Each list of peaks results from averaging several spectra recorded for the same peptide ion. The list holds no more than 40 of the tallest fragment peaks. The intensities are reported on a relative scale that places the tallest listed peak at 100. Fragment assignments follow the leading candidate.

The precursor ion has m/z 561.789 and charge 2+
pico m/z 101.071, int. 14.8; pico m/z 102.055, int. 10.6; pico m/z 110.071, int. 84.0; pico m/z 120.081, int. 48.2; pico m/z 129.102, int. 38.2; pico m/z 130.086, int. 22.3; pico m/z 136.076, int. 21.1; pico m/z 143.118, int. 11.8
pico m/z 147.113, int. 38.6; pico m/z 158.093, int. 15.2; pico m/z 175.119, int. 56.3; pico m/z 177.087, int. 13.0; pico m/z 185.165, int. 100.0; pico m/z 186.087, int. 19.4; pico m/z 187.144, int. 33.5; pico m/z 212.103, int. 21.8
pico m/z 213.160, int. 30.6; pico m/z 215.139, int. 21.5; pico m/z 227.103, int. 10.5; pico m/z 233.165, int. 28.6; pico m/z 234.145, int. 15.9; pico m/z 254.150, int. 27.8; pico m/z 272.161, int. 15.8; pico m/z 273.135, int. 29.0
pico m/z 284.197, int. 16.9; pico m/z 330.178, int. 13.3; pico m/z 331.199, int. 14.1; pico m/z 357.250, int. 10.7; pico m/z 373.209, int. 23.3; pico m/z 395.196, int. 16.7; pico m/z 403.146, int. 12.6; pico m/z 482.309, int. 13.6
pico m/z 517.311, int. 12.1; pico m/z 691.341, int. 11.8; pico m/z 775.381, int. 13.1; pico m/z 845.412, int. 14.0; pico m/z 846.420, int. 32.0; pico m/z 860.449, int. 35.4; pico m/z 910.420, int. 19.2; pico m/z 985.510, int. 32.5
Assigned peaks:
y1 +K: 147.113
y3 +M[+15.9949]T: 395.196
y8: 910.420
b2 +VI: 213.160
b3 +A: 284.197
y1-H2O: 129.102
y1-NH3: 130.086
y3-CH4SO: 331.199
y7-CH4SO: 775.381
y8-CH4SO: 846.420
a2: 185.165
int IAS-H2O: 254.150
int IAS: 272.161
int ASDE: 403.146
E immonium: 102.055
Ranked matches:
  VIASDELM[+15.9949]TK: 90%
Mods: oxidation on M8
Matched intensity: 40%
Protein match: Putative acid--amine ligase YgiC (ygiC, P0ADT5)
Protein positions: 66-75
Stretches of unproven order: V1-I2, S4-L7, M8-T9

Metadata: Species: Escherichia coli. How were the ions fragmented? By HCD.